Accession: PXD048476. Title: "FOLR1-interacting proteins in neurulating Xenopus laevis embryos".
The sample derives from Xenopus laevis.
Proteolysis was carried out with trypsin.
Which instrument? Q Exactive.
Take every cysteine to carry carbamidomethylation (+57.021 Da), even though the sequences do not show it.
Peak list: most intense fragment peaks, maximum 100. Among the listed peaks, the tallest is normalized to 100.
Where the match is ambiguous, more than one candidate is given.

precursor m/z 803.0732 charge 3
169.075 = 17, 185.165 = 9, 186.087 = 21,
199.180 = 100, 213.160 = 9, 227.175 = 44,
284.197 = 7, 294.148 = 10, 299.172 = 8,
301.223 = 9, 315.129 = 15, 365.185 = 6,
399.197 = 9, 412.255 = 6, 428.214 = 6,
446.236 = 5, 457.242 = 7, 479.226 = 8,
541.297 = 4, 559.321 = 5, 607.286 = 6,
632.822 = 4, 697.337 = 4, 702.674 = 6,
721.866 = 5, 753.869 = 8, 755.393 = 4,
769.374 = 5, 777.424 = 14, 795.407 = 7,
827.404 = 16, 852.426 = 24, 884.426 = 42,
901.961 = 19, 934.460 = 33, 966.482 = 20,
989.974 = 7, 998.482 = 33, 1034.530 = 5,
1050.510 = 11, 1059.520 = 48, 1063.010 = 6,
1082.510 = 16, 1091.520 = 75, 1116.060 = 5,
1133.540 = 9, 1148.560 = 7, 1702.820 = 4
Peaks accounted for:
294.148	y2 +M(ox)K
365.185	y3 +A
479.226	y4 +N
607.286	y5 +Q
632.822	y11++
753.869	y13++ +NQ
827.404	y14++ +F
884.426	y15++ +N
998.482	y17++ +EV
227.175	b2 +LL
284.197	b3 +G
412.255	b4 +Q
541.297	b5 +E
721.866	y13-CH4SO++
795.407	y14-CH4SO++
852.426	y15-CH4SO++
966.482	y17-CH4SO++
989.974	y17-NH3++
1082.510	y19-NH3++
199.180	a2
186.087	internal GQ
299.172	internal LGQ
315.129	internal GQE
428.214	internal LGQE
457.242	internal TIQN
Shortlist:
#1 LLGQEVNFNQATRDTIQNAM(ox)K (prob. 99%)
Mods: oxidation on M20
Molecular formula: C101H167N31O35S
Intensity explained: 58%
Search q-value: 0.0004
Order taken from the database: N9-Q10, A11-I16, M20-K21